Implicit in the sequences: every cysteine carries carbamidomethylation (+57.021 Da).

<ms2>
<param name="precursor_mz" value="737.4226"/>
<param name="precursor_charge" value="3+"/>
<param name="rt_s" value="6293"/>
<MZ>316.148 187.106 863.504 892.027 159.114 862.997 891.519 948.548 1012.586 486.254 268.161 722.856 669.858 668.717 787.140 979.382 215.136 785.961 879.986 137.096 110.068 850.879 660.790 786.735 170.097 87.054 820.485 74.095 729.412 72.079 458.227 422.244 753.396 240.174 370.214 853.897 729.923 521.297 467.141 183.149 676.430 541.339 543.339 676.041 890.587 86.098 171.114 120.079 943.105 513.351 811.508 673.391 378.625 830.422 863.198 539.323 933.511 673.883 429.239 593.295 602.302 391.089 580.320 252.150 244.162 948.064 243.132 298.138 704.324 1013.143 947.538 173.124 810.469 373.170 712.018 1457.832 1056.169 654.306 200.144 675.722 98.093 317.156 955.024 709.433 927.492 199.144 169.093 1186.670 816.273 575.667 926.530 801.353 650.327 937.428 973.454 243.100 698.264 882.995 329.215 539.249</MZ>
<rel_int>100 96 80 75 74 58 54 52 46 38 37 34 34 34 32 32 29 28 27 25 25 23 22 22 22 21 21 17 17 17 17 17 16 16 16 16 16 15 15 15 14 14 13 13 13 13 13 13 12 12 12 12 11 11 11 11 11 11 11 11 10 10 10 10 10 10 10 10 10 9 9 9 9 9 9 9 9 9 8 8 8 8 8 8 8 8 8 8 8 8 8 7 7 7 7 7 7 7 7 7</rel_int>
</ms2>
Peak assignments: 513.351 = y4, 811.508 = y7, 926.530 = y8, 1186.670 = y10, 1457.832 = y13, 729.412 = y13^2, 785.961 = y14^2, 862.997 = y16^2, 891.519 = y17^2, 948.064 = y18^2, 1012.586 = y19^2, 187.106 = b2, 316.148 = b3, 429.239 = b4, 486.254 = b5, 753.396 = b8, 927.492 = b18^2, 882.995 = y17-NH3^2, 169.093 = b2-H2O, 298.138 = b3-H2O, 159.114 = a2, 268.161 = int LGP, 72.079 = imm V, 86.098 = imm L/I, 120.079 = imm F, 863.504 = y16^2 iso1, 892.027 = y17^2 iso1
Best match: SVELGPGILGTIFDGIQRPLK
Match probability: 99%
Mods: none | Intensity explained: 45% | Protein: V-type proton ATPase catalytic subunit A (L484_003800, W9S238) | Protein positions: 90-110 | Observed mass: 2209.246 Da

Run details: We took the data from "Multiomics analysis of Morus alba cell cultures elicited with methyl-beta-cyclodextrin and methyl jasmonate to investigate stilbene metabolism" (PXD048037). This one is from Morus alba. Recorded for this sample: material: suspension culture cells; extract: total protein, phenol extraction, tryptic digest; treatment: control (unelicited); time: 72 h. The peptides result from digestion with trypsin. Tandem mass spectra were obtained on 6550 iFunnel Q-TOF LC/MS by means of CID fragmentation.